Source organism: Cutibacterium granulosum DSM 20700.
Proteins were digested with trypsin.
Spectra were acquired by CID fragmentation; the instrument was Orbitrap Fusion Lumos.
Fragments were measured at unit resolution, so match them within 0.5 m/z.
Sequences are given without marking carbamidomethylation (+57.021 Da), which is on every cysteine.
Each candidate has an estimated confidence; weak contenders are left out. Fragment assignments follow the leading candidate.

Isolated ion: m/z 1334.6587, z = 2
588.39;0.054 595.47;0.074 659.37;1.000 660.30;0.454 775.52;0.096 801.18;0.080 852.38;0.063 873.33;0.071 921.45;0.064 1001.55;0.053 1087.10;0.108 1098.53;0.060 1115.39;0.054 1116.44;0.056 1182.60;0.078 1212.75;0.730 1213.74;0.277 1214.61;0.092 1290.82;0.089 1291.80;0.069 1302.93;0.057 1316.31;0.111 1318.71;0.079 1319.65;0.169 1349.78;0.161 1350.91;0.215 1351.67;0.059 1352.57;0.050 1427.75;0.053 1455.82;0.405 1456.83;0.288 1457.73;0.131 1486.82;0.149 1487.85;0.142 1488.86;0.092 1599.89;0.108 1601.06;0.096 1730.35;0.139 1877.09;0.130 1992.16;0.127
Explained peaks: y6 at 588.39, y7 at 659.37, y7 iso1 at 660.30, y15++ at 801.18, y9 at 873.33, b8-H2O at 921.45, y10 at 1001.55, y11-H2O at 1098.53, y21++ at 1115.39, y11 at 1116.44, a11 at 1290.82, b11 at 1318.71, y13 at 1350.91, a12 at 1427.75, b12 at 1455.82, b12 iso1 at 1456.83, b16-H2O at 1877.09, b17-H2O at 1992.16
Assignment: FYESAEIVELHHPN(+0.98)KVDAPSGTAR [0.25] or FYESAEIVELHHPNKVDAPSGTAR isolated at M+1 [0.05]
The extra dalton could be deamidation or an isotope peak.
Observed mass: 2667.303 Da